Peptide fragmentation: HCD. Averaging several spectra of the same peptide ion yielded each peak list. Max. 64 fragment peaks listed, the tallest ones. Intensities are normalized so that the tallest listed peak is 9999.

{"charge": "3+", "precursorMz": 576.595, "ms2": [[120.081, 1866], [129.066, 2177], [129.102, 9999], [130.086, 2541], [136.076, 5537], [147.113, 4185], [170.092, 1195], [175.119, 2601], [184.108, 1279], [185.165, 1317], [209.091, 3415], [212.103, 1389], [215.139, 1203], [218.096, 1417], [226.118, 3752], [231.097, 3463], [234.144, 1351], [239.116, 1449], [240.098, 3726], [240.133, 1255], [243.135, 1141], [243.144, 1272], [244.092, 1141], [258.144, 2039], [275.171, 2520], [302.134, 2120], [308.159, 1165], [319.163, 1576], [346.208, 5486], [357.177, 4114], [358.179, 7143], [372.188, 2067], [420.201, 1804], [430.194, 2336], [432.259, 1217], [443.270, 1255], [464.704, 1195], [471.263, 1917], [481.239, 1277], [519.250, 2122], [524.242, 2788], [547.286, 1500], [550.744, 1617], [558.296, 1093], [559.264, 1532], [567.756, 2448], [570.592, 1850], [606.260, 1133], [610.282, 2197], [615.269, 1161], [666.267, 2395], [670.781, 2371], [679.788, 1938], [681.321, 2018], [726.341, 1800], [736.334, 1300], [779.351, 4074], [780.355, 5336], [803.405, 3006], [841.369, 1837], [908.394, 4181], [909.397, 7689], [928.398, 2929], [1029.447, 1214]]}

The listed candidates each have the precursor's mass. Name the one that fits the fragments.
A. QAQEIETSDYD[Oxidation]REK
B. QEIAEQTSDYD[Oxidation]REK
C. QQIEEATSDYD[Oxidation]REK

QQIEEATSDYD[Oxidation]REK, choice C. The b and y ions that match come to 7 for A, 7 for B and 11 for C.

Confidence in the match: almost certain, 99%
Peak assignments: 129.102 (y1-H2O) | 136.076 (immonium Y) | 147.113 (y1) | 240.098 (b2-NH3) | 928.398 (y7) | 130.086 (y1-NH3) | 670.781 (y11-H2O 2+) | 610.282 (b5-H2O) | 302.134 (internal EAT) | 258.144 (y2-H2O) | 681.321 (b6-H2O) | 679.788 (y11 2+) | 570.592 (parent-H2O 3+) | 841.369 (y6) | 726.341 (y5) | 550.744 (y9 2+) | 239.116 (b2-H2O) | 736.334 (y12 2+) | 481.239 (b4-H2O) | 432.259 (y3) | 1029.447 (y8) | 464.704 (y7 2+) | 615.269 (y10 2+) | 606.260 (y10-H2O 2+)